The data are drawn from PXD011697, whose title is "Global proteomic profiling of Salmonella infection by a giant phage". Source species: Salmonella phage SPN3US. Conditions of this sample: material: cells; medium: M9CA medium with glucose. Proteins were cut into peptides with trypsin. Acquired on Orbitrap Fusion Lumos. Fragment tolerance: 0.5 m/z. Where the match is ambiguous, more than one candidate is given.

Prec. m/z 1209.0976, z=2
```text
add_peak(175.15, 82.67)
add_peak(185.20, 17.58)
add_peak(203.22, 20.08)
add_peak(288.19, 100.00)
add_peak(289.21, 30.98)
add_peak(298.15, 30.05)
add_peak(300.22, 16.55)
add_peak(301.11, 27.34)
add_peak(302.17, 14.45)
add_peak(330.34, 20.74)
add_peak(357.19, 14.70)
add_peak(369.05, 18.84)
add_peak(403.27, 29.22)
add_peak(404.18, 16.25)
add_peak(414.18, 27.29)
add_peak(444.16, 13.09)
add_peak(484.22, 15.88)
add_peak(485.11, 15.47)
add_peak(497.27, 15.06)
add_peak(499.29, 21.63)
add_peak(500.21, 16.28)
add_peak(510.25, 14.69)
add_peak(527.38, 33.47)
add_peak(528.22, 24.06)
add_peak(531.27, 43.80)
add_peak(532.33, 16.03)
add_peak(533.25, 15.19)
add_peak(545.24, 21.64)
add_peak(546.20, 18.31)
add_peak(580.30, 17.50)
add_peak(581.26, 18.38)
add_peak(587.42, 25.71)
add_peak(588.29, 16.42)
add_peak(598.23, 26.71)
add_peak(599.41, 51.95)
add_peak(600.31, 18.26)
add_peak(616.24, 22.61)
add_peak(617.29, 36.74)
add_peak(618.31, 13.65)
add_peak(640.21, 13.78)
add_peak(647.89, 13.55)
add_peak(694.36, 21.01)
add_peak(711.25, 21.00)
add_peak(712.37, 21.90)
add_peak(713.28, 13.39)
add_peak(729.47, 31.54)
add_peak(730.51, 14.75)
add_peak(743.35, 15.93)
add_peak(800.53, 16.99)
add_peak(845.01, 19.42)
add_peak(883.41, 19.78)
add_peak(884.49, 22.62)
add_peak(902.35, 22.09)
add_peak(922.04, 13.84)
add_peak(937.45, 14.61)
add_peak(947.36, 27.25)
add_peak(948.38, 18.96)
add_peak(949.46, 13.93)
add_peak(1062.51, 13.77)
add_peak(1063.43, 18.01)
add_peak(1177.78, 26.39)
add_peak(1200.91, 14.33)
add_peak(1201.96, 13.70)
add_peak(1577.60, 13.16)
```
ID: TTLNDAIIGVELDDM[Oxidation]GPDKDLR 99%
Modifications: oxidation on M15 | Formula: C101H169N27O39S | Calculated monoisotopic mass: 2416.1792 Da | Precursor error: +0.6 ppm | Explained intensity: 47% | Backbone bonds with an ion: 11 of 21 | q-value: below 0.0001 | From protein: Putative virion structural protein 2 (SPN3US_0048, G5DEE1) | Residues: 922-943 | Taxon: Salmonella phage | Stretches of unproven order: L3-D5, I8-D13, P17-D18, D20-L21
Fragment matches: 175.15 = y1+; 403.27 = y3+; 531.27 = y4+; 743.35 = y6+; 800.53 = y7+; 947.36 = y8+; 1062.51 = y9+; 845.01 = y15++; 203.22 = b2+; 545.24 = b5+; 616.24 = b6+; 729.47 = b7+; 298.15 = b3-H2O+; 527.38 = b5-H2O+; 598.23 = b6-H2O+; 599.41 = b6-NH3+; 712.37 = b7-NH3+; 288.19 = y2+ or a3+; 532.33 = y4+ M+1; 600.31 = b6-NH3+ M+1; 730.51 = b7+ M+1; 948.38 = y8+ M+1